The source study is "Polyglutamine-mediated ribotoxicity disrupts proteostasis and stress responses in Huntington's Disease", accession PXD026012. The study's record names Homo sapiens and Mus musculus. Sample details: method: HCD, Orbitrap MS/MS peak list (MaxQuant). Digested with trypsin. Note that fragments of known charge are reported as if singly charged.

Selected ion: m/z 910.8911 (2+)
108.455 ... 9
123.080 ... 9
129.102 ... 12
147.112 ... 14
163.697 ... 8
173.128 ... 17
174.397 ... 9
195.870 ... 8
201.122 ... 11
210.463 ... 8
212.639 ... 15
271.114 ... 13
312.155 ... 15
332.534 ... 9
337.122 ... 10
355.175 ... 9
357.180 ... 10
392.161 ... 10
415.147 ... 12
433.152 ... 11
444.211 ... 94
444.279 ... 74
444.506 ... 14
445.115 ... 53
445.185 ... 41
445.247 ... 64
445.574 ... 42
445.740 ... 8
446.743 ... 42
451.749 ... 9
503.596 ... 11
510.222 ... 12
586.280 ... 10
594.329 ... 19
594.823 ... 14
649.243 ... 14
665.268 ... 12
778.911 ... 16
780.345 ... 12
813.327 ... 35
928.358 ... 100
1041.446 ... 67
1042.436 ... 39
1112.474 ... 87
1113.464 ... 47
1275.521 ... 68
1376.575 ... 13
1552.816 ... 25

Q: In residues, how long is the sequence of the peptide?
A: Length: 16 residues.

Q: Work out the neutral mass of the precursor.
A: The expression (m/z − 1.00728) × 2 evaluates to 1819.768 Da.

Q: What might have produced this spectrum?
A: ISEDTYALDSESSM[Oxidation]EK, 0.99

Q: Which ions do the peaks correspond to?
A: 928.36: y8 | 1112.47: y10 | 1275.52: y11 | 1041.45: y9 | 445.19: b4 | 813.33: y7 | 173.13: a2 | 312.16: b3-H2O | 147.11: y1 | 1376.58: y12 | 129.10: y1-H2O | 780.35: b7 | 510.22: y4 | 433.15: int. SEDT | 201.12: b2